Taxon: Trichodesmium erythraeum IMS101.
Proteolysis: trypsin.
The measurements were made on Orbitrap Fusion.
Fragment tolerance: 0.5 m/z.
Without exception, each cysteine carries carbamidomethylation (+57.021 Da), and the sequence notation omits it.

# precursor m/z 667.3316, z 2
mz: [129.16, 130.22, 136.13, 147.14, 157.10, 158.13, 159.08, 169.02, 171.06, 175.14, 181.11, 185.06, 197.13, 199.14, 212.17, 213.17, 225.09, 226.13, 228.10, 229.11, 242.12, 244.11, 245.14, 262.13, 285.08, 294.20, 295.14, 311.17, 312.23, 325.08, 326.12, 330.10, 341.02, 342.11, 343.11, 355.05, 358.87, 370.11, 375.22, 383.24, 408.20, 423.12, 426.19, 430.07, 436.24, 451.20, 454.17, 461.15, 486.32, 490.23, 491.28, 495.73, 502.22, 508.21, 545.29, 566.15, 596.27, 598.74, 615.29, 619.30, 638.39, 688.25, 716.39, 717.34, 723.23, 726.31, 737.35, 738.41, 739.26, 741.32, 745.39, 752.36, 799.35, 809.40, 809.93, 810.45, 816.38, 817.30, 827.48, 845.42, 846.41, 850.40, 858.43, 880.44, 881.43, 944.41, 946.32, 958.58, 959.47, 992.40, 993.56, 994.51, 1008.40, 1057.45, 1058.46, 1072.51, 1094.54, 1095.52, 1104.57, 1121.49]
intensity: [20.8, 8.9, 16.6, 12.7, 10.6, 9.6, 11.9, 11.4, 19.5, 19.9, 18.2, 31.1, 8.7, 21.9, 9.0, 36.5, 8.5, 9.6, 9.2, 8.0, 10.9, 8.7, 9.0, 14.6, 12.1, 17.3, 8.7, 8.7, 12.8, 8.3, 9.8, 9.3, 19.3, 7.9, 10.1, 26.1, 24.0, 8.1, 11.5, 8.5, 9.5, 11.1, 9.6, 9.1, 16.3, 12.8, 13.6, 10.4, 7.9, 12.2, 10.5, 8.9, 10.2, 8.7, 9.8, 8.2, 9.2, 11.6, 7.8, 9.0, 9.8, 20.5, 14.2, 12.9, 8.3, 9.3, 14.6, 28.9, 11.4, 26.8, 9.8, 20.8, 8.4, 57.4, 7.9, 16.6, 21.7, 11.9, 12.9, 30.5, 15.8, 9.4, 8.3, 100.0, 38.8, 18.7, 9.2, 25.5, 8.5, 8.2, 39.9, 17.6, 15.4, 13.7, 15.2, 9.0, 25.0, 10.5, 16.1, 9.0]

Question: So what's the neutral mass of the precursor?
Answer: 1332.649 Da. Working: subtract the proton mass 1.00728 from the m/z, then multiply by 2.

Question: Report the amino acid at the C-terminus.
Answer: R (arginine).

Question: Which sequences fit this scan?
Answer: VLLQQWDM[+15.9949]ER
Estimated probability: 99%

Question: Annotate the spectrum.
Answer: y1-H2O 157.10 | imm W 159.08 | y1 175.14 | a2 185.06 | b2 213.17 | b3 326.12 | b4-H2O 436.24 | y3 451.20 | b4 454.17 | y4 566.15 | y5 752.36 | y6 880.44 | y6 iso1 881.43 | y7 1008.40 | y8 1121.49